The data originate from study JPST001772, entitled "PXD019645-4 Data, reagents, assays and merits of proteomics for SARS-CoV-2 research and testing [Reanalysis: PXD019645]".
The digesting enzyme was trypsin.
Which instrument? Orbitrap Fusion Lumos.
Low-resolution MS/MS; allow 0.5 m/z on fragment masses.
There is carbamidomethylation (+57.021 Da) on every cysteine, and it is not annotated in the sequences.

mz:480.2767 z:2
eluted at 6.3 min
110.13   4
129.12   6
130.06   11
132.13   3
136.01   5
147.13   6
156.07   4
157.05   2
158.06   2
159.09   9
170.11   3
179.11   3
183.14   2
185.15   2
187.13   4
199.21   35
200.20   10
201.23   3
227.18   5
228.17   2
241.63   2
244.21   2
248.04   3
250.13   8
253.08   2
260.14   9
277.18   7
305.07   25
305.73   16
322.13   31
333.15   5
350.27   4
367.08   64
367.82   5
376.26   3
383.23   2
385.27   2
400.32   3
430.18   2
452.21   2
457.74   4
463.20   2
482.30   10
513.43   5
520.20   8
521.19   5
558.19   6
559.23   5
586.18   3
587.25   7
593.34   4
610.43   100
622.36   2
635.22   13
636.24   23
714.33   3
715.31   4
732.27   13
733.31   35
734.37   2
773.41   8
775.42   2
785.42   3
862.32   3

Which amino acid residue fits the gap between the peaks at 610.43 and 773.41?
That is a gap of 162.98, so it matches tyrosine (Y) (residue mass 163.06).

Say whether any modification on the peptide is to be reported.
Nope.

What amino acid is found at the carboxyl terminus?
Lysine, i.e. K.

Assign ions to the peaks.
  147.13 y1 +K
  244.21 y2 +P
  400.32 y3 +R
  513.43 y4 +L
  610.43 y5 +P
  305.73 y5++
  773.41 y6 +Y
  350.27 b2 +WY
  129.12 y1-H2O
  130.06 y1-NH3
  227.18 y2-NH3
  383.23 y3-NH3
  593.34 y5-NH3
  322.13 a2
  136.01 immonium Y

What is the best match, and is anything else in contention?
WYPLRPK - 99%

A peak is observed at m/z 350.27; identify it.
m/z 350.27: b2, the first 2 residues (WY), charge 1+.